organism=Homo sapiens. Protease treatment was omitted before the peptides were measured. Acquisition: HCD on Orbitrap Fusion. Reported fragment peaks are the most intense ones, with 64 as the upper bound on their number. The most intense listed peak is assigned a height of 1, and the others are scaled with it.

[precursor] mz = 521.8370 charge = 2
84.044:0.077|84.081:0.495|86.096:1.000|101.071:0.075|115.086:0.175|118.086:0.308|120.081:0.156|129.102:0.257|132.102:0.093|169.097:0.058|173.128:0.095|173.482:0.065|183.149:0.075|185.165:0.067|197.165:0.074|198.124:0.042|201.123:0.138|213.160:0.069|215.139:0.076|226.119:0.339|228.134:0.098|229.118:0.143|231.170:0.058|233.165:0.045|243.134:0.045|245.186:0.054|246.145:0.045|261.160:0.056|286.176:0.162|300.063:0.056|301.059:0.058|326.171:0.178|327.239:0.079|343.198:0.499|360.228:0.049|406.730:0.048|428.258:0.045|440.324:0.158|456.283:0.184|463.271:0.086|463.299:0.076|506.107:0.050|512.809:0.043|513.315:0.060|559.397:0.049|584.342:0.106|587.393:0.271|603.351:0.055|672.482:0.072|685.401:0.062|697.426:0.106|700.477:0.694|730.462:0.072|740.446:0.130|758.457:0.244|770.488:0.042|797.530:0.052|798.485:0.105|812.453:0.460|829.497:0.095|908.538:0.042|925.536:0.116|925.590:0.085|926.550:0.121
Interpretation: KVVIFLPQV (0.99)
Modified residues: none
Formula: C52H87N11O11
Theoretical neutral mass: 1041.6587 Da
Precursor mass error: +0.8 ppm
Share of listed intensity explained: 62%
Bonds covered: 6 of 8
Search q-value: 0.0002
Source protein: Protein mono-ADP-ribosyltransferase PARP14 (PARP14, Q460N5)
Organism: Homo sapiens
Observed mass: 1041.659 Da
Order not shown by the fragments: K1-V3
Ion assignments: imm. L/I 86.10; b6 700.48; y3 343.20; imm. K-NH3 84.08; int PQ 226.12; y1 118.09; b5 587.39; y4 456.28; y3-NH3 326.17; b4 440.32; imm. F 120.08; y2-NH3 229.12; y7-NH3 798.49; y2-H2O 228.13; b8 925.59; b3 327.24; imm. Q-NH3 84.04; b8^2+ 463.30; imm. Q 101.07; a6 672.48; int VI 213.16; int VI-CO 185.17; int IF 261.16; y5 603.35; b7 797.53; int VIF 360.23; a5 559.40; y2 246.15; int IF-CO 233.17; int PQ-CO 198.12
Probably mixed in: KQVDLIDLV [z=2] - y2 231.17; b5 584.34; b6 697.43; b7 812.45; b8 925.54